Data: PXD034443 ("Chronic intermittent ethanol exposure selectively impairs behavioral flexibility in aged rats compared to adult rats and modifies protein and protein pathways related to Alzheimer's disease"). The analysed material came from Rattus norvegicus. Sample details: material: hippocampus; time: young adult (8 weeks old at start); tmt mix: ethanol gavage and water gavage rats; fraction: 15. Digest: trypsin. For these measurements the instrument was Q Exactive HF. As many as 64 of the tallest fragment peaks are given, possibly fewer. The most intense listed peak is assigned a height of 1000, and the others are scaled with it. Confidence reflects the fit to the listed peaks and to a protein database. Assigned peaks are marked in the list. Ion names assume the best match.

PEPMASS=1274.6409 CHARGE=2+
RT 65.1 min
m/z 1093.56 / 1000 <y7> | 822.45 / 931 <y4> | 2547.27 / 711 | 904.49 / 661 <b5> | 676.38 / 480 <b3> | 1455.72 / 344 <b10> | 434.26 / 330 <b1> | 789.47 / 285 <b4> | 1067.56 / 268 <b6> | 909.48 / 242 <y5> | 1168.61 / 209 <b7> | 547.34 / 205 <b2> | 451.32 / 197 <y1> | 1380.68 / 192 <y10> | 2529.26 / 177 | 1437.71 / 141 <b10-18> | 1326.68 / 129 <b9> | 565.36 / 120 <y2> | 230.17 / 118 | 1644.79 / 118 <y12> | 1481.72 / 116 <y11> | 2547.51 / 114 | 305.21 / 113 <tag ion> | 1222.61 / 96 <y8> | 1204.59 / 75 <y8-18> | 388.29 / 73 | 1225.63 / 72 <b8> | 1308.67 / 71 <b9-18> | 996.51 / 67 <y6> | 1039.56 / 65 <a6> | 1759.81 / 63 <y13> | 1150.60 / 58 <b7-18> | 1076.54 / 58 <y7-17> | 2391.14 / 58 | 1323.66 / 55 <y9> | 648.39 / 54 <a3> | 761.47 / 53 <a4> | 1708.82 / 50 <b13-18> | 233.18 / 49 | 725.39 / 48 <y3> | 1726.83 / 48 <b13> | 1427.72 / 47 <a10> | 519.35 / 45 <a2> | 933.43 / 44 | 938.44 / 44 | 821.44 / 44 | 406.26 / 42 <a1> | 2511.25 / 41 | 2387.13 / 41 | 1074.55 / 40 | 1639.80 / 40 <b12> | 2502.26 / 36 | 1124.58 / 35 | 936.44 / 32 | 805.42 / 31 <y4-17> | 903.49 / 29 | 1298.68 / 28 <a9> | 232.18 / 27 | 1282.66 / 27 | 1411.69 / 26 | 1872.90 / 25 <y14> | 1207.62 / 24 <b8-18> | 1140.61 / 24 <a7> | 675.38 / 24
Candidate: (+304.21)-EIEIDYTGTEPSSPC(+57.02)NK(+304.21)
Assignment confidence: 0.99
Mods: a TMTpro tag on the N-terminus, carbamidomethylation on C15 and a TMTpro tag on K17
Chemical formula: C97[13C]14H176N22[15N]4O39S
Precursor error: +0.5 ppm
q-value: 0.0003
Protein match: Cell cycle control protein (Tmem30a, A0A0G2JXG3)
Measured neutral mass: 2547.267 Da
Residues whose order the peaks leave open: none